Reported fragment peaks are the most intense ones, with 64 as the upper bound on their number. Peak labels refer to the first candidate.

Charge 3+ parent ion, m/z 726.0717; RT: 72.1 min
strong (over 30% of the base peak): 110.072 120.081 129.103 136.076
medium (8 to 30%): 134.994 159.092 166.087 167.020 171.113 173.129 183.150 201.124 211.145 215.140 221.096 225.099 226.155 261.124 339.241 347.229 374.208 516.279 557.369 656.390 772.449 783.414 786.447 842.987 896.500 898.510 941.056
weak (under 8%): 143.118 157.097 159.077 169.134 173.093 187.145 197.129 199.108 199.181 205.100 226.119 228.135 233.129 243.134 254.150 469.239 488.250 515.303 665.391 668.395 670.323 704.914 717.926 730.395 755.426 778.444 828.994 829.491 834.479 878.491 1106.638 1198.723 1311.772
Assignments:
221.096: y2
159.077: b2
1311.772: b12
656.390: b12++
704.914: b13++
786.447: b14++
842.987: b15++
469.239: b5-H2O
834.479: b15-NH3++
374.208: internal-PYL
488.250: internal-INPY
136.076: immonium Y
Possible identities:
- ASQTVKKVIEINPYLLGTMA | 90%
Mods: none
Mass error: -1.9 ppm
Cleavages seen: 6 of 19
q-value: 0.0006
Protein's organism: Homo sapiens
Stretches of unproven order: A1-S2, Q3-N12, L16-T18, M19-A20
Another precursor seems to contribute: HSLNAFLLPIKTV, 2+, precursor 726.93. Ions: b2 225.099, y3 347.229, y5 557.369, b7 783.414, b8 896.500, b10 1106.638

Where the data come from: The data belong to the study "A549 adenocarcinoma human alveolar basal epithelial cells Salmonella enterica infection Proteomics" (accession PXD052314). The study covers Escherichia coli and Homo sapiens. Sample details: strain: A549; material: cells. The spectra come from peptides that were not subjected to protease digestion. Mass spectrometer Orbitrap Exploris 480, fragmentation HCD.